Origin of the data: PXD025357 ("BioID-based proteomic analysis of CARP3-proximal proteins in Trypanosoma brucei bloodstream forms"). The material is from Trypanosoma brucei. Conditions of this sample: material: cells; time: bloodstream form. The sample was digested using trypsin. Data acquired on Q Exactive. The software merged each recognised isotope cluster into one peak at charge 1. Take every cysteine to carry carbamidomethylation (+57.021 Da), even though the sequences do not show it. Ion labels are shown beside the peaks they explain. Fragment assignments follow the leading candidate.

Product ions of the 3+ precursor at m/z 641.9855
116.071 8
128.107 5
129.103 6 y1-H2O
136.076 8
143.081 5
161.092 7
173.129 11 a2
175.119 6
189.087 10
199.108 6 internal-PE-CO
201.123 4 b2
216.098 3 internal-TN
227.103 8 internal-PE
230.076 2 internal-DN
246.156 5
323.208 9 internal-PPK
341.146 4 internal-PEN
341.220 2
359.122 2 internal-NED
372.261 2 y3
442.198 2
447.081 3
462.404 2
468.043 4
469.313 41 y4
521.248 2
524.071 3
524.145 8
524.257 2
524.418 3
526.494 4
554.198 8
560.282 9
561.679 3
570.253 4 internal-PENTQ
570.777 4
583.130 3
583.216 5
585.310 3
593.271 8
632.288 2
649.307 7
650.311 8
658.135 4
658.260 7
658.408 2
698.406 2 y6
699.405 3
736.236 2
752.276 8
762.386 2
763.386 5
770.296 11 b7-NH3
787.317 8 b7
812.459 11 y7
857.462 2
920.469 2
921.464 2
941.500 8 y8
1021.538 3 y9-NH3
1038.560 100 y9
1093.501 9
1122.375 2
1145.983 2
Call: VTNNEDNVPENTQPPKK [0.99]
Molecular formula: C80H130N24O31
Theoretical neutral mass: 1922.9334 Da
Intensity explained: 55%
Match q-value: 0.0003
Protein's organism: Trypanosoma brucei
Precursor neutral mass: 1922.935 Da
Residues the ladder does not order: V1-T2, N3-N7, T12-Q13, P15-K17